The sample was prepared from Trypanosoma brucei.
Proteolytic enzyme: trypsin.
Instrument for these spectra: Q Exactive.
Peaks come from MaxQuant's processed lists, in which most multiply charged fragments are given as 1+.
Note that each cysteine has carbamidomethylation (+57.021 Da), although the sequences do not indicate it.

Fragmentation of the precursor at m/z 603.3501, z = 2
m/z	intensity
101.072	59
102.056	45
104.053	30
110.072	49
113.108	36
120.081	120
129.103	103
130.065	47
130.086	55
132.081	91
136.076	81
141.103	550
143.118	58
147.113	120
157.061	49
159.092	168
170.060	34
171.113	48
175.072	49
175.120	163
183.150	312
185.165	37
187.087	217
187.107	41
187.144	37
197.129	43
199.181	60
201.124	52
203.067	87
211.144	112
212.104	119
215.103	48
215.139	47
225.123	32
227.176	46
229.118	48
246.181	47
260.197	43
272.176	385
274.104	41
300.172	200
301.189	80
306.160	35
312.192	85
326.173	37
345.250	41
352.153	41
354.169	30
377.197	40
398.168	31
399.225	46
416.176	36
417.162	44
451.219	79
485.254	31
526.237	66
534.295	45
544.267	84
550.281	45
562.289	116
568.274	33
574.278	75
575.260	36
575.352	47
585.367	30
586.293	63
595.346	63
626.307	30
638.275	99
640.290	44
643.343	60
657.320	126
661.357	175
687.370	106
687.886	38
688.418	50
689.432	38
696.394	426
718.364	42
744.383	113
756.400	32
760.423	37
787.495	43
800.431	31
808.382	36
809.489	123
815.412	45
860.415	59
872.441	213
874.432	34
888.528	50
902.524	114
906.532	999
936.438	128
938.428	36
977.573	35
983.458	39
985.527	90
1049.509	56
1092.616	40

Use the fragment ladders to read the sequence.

Precursor neutral mass is 1204.686 Da (m/z 603.3501, charge state 2+).

We read the y series from the C-terminus, starting from water plus a proton (19.018):
y1 147.113: +128.095 = K
y2 246.181: +99.068 = V
y3 345.250: +99.069 = V
y5 595.346: +250.096 = perhaps S + Y (order unknown)
y6 696.394: +101.048 = T
y8 906.532: +210.138 = perhaps L/I + P (order unknown)
y9 1092.616: +186.084 = W
Remainder from the last y ion to MH+: 113.08 = L/I

So far the sequence reads LW<210.138>T<250.096>VVK, with masses in place of the unread parts. Mass does not tell L from I, so L stands for either.

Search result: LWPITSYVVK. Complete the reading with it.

Gap 210.138 -> PI (210.137)
Gap 250.096 -> SY (250.095)
Its calculated mass is 1204.686 Da, and the precursor gives 1204.686.

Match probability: 99%
Ion assignments: 129.10 = y1-H2O; 130.09 = y1-NH3; 136.08 = imm(Y); 147.11 = y1; 159.09 = imm(W); 246.18 = y2; 272.18 = a2; 300.17 = b2; 312.19 = internal-PIT; 345.25 = y3; 352.15 = internal-TSY; 399.23 = internal-PITS; 451.22 = internal-TSYV; 562.29 = internal-PITSY; 595.35 = y5; 661.36 = internal-PITSYV; 696.39 = y6; 888.53 = y8-H2O; 906.53 = y8; 1092.62 = y9